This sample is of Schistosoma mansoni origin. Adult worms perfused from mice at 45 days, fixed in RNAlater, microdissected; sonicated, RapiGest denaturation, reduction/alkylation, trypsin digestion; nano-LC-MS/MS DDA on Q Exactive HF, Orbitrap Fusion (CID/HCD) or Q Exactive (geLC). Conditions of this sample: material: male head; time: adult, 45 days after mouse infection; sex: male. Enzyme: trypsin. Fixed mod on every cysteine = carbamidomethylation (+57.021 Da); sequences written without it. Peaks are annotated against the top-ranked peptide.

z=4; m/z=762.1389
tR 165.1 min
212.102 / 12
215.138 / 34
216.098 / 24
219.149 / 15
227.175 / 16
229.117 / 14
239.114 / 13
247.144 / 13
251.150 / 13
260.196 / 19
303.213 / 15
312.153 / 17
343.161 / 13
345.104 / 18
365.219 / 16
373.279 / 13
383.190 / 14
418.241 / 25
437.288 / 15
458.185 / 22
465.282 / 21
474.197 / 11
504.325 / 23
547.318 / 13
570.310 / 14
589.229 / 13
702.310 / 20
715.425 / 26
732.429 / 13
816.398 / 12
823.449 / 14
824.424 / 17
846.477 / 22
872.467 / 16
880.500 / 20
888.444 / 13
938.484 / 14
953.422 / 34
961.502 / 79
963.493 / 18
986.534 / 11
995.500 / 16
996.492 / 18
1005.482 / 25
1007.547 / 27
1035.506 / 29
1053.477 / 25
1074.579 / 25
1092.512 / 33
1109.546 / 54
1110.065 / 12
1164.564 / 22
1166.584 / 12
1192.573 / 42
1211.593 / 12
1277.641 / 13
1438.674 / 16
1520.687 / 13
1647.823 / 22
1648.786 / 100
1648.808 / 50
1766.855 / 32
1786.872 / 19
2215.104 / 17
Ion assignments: 303.213 -> y2 +RK | 418.241 -> y3 +D | 1053.477 -> y8 | 1438.674 -> y11 +FTH | 1648.786 -> y13 +PL | 1109.546 -> y18++ | 816.398 -> y13-NH3++ | 312.153 -> b3-NH3 | 383.190 -> b4-NH3
First choice: LSQADITVFTALHPLFTHVYEEN[Deamidated]DRK
Confidence in the match: tentative